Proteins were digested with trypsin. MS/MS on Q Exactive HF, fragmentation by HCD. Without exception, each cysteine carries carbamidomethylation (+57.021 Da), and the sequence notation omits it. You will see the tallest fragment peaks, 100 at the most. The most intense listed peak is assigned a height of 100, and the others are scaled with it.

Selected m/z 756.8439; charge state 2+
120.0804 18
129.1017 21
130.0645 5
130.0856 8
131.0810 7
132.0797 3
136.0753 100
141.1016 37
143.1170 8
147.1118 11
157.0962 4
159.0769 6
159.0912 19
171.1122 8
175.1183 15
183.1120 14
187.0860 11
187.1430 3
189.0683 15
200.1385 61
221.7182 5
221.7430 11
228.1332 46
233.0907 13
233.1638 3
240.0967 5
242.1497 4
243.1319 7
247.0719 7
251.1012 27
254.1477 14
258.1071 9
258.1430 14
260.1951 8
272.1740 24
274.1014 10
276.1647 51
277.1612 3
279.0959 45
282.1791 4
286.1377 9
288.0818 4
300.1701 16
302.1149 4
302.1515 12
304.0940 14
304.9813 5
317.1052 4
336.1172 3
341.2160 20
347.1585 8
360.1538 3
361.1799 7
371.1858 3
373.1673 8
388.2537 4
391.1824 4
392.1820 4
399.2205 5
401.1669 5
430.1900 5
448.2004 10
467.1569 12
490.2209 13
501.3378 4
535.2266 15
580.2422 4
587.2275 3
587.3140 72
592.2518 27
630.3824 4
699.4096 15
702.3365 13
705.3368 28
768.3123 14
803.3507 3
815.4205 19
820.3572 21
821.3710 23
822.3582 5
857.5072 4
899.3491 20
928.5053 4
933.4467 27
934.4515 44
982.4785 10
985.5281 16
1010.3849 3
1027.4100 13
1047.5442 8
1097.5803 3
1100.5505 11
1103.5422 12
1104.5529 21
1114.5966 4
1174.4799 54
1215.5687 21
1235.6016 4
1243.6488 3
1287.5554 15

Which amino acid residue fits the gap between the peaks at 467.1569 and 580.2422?
Spacing 113.0853 -> leucine or isoleucine (L/I), residue mass 113.0841.

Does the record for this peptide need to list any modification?
No, there is none to report.

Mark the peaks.
147.1118,y1 +K
391.1824,y3 +DE
448.2004,y4 +G
535.2266,y5 +S
592.2518,y6 +G
705.3368,y7 +L
820.3572,y8 +D
933.4467,y9 +L
1103.5422,y11 +GI
279.0959,b2 +YD
467.1569,b4 +MG
580.2422,b5 +I
129.1017,y1-H2O
130.0856,y1-NH3
258.1430,y2-H2O
373.1673,y3-H2O
430.1900,y4-H2O
251.1012,a2
286.1377,int. DLG
302.1515,int. MGI
304.0940,int. DMG
317.1052,int. GSGD
399.2205,int. GILD
136.0753,imm(Y)

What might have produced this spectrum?
YDMGILDLGSGDEK (99%)

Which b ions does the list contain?
b2, b4 and b5.

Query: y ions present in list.
y1, y3, y4, y5, y6, y7, y8, y9 and y11.

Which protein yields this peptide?
Protein strawberry notch homolog 1 (Sbno1, Q689Z5), residues 1139 to 1152.

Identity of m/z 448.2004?
Identity of m/z 448.2004: y4 - the last 4 residues (GDEK), charge 1+.